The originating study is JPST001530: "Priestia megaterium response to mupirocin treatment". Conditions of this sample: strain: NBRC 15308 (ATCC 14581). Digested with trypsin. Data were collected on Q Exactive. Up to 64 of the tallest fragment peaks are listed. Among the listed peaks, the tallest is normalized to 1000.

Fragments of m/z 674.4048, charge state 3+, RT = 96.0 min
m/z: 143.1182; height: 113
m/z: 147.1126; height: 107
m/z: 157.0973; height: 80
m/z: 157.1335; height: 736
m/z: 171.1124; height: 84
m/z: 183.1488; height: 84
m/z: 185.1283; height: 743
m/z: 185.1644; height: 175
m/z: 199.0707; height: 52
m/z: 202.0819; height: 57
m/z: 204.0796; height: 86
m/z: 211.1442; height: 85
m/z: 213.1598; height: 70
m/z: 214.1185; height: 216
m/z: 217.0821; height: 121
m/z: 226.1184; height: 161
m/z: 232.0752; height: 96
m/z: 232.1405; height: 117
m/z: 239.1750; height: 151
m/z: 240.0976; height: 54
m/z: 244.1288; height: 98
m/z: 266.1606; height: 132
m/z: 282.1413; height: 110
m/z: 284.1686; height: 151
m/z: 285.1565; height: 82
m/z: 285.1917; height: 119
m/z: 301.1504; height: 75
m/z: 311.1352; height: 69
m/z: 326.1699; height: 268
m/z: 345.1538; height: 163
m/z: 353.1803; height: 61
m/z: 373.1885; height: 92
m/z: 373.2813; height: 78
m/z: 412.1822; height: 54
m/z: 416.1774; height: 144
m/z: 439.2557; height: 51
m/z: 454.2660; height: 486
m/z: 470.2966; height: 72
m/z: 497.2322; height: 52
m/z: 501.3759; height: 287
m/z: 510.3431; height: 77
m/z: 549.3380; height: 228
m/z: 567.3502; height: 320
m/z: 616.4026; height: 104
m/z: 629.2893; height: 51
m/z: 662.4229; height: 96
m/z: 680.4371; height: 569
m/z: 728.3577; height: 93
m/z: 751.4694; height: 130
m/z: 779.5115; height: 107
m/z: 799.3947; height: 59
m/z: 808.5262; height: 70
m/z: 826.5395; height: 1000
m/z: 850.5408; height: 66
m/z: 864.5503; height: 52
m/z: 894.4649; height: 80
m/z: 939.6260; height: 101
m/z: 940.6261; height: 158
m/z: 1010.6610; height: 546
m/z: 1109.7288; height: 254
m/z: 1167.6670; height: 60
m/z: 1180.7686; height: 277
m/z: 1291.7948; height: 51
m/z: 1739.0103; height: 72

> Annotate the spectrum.
* 143.1182 = internal AV-CO
* 147.1126 = y1
* 157.0973 = internal VG
* 157.1335 = a2
* 171.1124 = internal AV
* 183.1488 = internal LP-CO
* 185.1283 = b2
* 199.0707 = internal SE-H2O
* 211.1442 = internal LP
* 214.1185 = internal VGG
* 217.0821 = internal SE
* 244.1288 = internal DK
* 285.1565 = internal AVGG
* 301.1504 = internal GGVS
* 326.1699 = internal PLD
* 373.2813 = y3
* 416.1774 = internal SEQA
* 439.2557 = internal LPLD
* 454.2660 = internal PLDK
* 470.2966 = internal LDKL
* 501.3759 = y4
* 567.3502 = internal PLDKL
* 616.4026 = y5
* 680.4371 = internal PLDKLL
* 808.5262 = y7-H2O
* 826.5395 = y7
* 894.4649 = b10-H2O
* 939.6260 = y8
* 1010.6610 = y9
* 1109.7288 = y10
* 1180.7686 = y11
* 1291.7948 = y12-NH3

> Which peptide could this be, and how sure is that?
LAVGGVSEQAVALPLDKLLK (99%)

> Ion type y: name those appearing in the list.
y1, y3, y4, y5, y7, y8, y9, y10 and y11.